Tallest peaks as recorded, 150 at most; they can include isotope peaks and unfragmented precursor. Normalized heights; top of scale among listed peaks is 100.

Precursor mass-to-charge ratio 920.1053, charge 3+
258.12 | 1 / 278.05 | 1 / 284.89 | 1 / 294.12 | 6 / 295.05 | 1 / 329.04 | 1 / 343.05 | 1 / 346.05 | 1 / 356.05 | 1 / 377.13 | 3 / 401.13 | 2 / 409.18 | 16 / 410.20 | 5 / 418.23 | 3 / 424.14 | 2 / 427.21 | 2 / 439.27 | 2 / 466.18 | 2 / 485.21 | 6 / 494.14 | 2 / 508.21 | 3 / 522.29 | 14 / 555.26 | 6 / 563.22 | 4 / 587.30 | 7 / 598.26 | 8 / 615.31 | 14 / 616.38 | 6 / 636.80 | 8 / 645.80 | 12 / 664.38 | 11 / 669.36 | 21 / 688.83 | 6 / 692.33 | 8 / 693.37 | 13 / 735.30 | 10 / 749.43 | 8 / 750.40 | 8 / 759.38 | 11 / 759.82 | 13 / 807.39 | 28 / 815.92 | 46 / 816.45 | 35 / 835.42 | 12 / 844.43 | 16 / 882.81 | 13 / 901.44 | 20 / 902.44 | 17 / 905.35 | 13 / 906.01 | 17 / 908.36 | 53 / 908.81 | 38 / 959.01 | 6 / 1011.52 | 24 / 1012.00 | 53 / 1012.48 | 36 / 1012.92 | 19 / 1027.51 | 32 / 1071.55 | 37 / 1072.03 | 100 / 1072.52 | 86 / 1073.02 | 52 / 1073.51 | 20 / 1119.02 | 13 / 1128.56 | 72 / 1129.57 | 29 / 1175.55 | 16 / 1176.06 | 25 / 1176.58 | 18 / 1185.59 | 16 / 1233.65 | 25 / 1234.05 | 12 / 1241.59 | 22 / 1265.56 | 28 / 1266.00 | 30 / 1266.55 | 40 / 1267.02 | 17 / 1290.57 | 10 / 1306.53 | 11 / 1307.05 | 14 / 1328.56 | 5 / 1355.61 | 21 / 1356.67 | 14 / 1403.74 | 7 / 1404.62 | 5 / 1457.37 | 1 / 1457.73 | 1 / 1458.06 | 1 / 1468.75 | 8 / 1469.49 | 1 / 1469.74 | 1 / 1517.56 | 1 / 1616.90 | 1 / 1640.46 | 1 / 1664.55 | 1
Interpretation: TSDPHSATAQFFINLTDNEFLDFK
Reliability: fairly high
Modified residues: none | Calculated mass: 2757.2922 Da | Backbone bonds with an ion: 11 of 23 | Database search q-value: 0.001 | Observed mass: 2757.294 Da | Order not shown by the fragments: T1-P4, H5-F12, D17-E19
Marked peaks: 294.12: y2, 409.18: y3, 522.29: y4, 669.36: y5, 1027.51: y8, 1128.56: y9, 1241.59: y10, 1355.61: y11, 1468.75: y12, 735.30: y12++, 401.13: b4, 1290.57: b12, 645.80: b12++, 1403.74: b13, 759.82: b14++, 815.92: b15++, 1119.02: b20++, 1175.55: b21++, 1307.05: b23++, 636.80: b12-H2O++, 693.37: b13-H2O++, 410.20: y3 13C, 1129.57: y9 13C, 1356.67: y11 13C, 1404.62: b13 13C

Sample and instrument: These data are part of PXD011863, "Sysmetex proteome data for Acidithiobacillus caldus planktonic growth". This sample is of Acidithiobacillus caldus origin. Sample conditions: material: planktonic cells. Digested with trypsin. Measured on LTQ Orbitrap Elite. Fragment m/z values are accurate only to about 0.5.